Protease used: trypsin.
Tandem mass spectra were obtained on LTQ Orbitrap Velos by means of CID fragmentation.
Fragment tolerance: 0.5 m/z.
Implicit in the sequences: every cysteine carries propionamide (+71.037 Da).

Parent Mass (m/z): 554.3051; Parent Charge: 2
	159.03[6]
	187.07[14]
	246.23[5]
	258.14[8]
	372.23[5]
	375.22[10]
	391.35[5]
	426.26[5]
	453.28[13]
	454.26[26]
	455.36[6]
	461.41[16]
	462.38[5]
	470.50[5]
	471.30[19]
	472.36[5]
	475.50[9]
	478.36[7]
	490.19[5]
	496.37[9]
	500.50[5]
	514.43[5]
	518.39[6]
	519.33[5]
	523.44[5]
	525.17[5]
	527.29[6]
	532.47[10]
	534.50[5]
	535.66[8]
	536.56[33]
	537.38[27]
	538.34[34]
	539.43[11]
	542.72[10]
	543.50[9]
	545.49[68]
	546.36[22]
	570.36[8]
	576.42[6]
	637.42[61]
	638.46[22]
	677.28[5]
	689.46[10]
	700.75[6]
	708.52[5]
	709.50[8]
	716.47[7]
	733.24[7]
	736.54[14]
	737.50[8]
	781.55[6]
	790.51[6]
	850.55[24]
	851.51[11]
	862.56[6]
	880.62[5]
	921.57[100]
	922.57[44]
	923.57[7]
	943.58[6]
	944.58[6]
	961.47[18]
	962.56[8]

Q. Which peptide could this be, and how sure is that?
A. SVANVVYEVK
Chance of being right: 0.99

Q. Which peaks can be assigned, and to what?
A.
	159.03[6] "?"
	187.07[14] "b2"
	246.23[5] "y2"
	258.14[8] "b3"
	372.23[5] "b4"
	375.22[10] "y3"
	391.35[5] "?"
	426.26[5] "?"
	453.28[13] "b5-18"
	454.26[26] "b5-17"
	455.36[6] "b5-17 isotope"
	461.41[16] "y8^2+"
	462.38[5] "?"
	470.50[5] "?"
	471.30[19] "b5"
	472.36[5] "b5 isotope"
	475.50[9] "?"
	478.36[7] "?"
	490.19[5] "?"
	496.37[9] "?"
	500.50[5] "?"
	514.43[5] "?"
	518.39[6] "?"
	519.33[5] "?"
	523.44[5] "?"
	525.17[5] "?"
	527.29[6] "?"
	532.47[10] "?"
	534.50[5] "?"
	535.66[8] "?"
	536.56[33] "?"
	537.38[27] "?"
	538.34[34] "y4"
	539.43[11] "y4 isotope"
	542.72[10] "?"
	543.50[9] "?"
	545.49[68] "prec-18^2+"
	546.36[22] "?"
	570.36[8] "b6"
	576.42[6] "?"
	637.42[61] "y5"
	638.46[22] "y5 isotope"
	677.28[5] "?"
	689.46[10] "?"
	700.75[6] "?"
	708.52[5] "?"
	709.50[8] "?"
	716.47[7] "b7-17"
	733.24[7] "?"
	736.54[14] "y6"
	737.50[8] "y6 isotope"
	781.55[6] "?"
	790.51[6] "?"
	850.55[24] "y7"
	851.51[11] "y7 isotope"
	862.56[6] "b8"
	880.62[5] "?"
	921.57[100] "y8"
	922.57[44] "y8 isotope"
	923.57[7] "?"
	943.58[6] "b9-18"
	944.58[6] "?"
	961.47[18] "b9"
	962.56[8] "b9 isotope"

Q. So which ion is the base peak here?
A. The signal at m/z 921.57 corresponds to y8, namely the last 8 residues (ANVVYEVK), charge 1+.

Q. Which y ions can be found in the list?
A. y2, y3, y4, y5, y6, y7 and y8.

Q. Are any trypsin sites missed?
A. No site was missed.